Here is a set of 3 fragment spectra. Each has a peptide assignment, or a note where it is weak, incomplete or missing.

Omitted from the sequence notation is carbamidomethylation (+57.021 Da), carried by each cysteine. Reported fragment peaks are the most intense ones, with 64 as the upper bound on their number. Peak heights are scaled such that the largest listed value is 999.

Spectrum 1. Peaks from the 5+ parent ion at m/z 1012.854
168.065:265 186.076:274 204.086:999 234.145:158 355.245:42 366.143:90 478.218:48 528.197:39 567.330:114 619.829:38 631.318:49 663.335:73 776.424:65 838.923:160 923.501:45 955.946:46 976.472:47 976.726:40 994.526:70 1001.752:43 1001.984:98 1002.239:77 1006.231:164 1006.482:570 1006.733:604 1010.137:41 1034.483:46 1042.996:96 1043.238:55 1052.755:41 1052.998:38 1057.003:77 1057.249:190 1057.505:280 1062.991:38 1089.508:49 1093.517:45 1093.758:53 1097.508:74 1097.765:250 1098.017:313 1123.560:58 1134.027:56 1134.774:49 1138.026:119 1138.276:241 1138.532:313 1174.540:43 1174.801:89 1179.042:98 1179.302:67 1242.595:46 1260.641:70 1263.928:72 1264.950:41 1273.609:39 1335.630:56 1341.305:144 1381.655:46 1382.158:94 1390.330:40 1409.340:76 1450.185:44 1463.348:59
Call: VVRPDSELGERPPEDNQSFQYDHEAFLGKEDSK plus an N-glycan near 1241 Da; its composition is open [90%]
Assignments:
168.065 265 HexNAc-2H2O
186.076 274 HexNAc-H2O
204.086 999 HexNAc
234.145 158 y2
355.245 42 b3
366.143 90 HexHexNAc
478.218 48 y4
528.197 39 Hex2HexNAc
567.330 114 b5
619.829 38 b11^2
631.318 49 ?
663.335 73 y6
776.424 65 y7
838.923 160 b15^2
923.501 45 y8
955.946 46 ?
976.472 47 ?
976.726 40 ?
994.526 70 y9
1001.752 43 ?
1001.984 98 ?
1002.239 77 ?
1006.231 164 Y1^4
1006.482 570 Y1^4 13C
1006.733 604 Y1^4 13C2
1010.137 41 ?
1034.483 46 ?
1042.996 96 ?
1043.238 55 ?
1052.755 41 ?
1052.998 38 ?
1057.003 77 Y2^4
1057.249 190 Y2^4 13C
1057.505 280 Y2^4 13C2
1062.991 38 y18-H2O^2
1089.508 49 ?
1093.517 45 Y2+Fuc^4
1093.758 53 Y2+Fuc^4 13C
1097.508 74 Y3^4
1097.765 250 Y3^4 13C
1098.017 313 Y3^4 13C2
1123.560 58 y10
1134.027 56 ?
1134.774 49 ?
1138.026 119 Y4^4
1138.276 241 Y4^4 13C
1138.532 313 Y4^4 13C2
1174.540 43 ?
1174.801 89 ?
1179.042 98 ?
1179.302 67 ?
1242.595 46 y11-H2O
1260.641 70 y11
1263.928 72 ?
1264.950 41 ?
1273.609 39 Y0^3
1335.630 56 ?
1341.305 144 Y1^3
1381.655 46 ?
1382.158 94 ?
1390.330 40 ?
1409.340 76 ?
1450.185 44 ?
1463.348 59 ?

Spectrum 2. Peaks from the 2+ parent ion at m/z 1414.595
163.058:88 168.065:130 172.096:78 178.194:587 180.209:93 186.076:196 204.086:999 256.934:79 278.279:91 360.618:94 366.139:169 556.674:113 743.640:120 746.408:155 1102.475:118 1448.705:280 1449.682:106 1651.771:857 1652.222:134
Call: no confident match

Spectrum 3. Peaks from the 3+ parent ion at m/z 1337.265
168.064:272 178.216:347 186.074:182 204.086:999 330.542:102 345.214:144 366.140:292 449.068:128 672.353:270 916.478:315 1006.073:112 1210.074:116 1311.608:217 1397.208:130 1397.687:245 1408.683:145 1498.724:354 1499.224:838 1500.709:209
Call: no confident match

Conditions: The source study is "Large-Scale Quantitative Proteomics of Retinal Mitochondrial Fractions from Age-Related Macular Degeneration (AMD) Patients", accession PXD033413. The sample was obtained from Homo sapiens. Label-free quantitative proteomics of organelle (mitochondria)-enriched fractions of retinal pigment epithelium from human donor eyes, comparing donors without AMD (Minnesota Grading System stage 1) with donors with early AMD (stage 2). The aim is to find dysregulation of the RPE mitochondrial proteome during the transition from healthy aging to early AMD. Sample conditions: material: retinal pigment epithelium, organelle-enriched fraction; clinical group: early AMD (Minnesota Grading System stage 2). Proteolysis was carried out with trypsin. Instrument of acquisition: Orbitrap Fusion Lumos.